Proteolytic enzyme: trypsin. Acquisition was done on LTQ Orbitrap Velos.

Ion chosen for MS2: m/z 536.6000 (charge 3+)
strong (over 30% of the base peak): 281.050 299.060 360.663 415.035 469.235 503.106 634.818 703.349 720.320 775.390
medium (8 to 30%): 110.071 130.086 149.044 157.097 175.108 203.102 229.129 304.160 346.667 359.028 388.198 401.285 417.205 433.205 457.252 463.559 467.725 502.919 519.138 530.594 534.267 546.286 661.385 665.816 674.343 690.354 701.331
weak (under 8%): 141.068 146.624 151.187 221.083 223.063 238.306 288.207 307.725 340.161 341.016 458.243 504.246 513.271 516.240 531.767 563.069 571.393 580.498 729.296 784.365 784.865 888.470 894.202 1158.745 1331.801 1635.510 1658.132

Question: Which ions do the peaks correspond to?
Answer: 304.160 = y2; 433.205 = y3; 546.286 = y4; 674.343 = y5; 775.390 = y6; 388.198 = y6++; 888.470 = y7; 513.271 = y8++; 634.818 = y10++; 703.349 = y11++; 469.235 = y11+++; 502.919 = y12+++; 203.102 = b2; 340.161 = b3; 720.320 = b6; 360.663 = b6++; 417.205 = b7++; 467.725 = b8++; 175.108 = a2; 530.594 = precursor-H2O+++; 110.071 = immonium H

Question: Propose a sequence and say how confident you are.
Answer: TTHGWHITQLEER (confident, 99%)